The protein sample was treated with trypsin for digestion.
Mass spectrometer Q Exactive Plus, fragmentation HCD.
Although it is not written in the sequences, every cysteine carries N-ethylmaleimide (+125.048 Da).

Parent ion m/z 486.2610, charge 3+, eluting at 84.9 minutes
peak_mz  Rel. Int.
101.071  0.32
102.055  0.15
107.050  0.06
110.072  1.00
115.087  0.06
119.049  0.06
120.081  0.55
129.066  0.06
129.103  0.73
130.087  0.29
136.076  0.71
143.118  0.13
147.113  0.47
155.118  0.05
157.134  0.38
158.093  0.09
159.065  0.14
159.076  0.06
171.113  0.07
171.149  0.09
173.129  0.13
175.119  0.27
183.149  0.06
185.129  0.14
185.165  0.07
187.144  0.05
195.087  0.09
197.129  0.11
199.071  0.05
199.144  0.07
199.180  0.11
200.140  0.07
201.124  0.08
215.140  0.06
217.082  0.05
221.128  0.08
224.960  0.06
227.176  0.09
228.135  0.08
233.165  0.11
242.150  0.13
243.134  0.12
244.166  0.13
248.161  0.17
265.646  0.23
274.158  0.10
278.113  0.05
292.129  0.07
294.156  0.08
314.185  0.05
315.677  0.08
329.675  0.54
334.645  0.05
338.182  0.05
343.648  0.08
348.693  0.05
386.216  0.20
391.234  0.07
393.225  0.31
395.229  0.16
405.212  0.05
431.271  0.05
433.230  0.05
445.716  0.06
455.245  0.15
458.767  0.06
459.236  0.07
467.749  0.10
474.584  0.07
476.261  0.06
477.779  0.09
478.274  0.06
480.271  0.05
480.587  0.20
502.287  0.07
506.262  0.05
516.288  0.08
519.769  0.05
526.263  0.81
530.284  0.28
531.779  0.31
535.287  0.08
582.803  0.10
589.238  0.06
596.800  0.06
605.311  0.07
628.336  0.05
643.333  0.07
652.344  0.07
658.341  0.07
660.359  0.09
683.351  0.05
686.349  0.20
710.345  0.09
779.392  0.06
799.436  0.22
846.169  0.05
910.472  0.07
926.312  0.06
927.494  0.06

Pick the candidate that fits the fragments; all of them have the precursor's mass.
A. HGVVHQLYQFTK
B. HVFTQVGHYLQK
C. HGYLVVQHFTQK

A fits best.

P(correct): 99%
Interpreted peaks: immonium H 110.072, y1-H2O 129.103, immonium Y 136.076, immonium F 120.081, b6++ 329.675, y1 147.113, immonium Q 101.071, b4 393.225, b9++ 531.779, y1-NH3 130.087, b5 530.284, b5++ 265.646, y6 799.436, y5 686.349, parent-NH3+++ 480.587, b7++ 386.216, y2 248.161, y3 395.229, y7-H2O++ 455.245, internal-QL 242.150, b8++ 467.749, b2 195.087, y11++ 660.359, internal-VV-CO 171.149, b3 294.156, b10++ 605.311, b8-NH3++ 459.236, y7-NH3 910.472, b6 658.341, internal-YQ 292.129, a5 502.287, internal-VV 199.144, internal-VHQL 478.274, b10-NH3++ 596.800, y7 927.494, internal-QLY 405.212, y4-NH3 506.262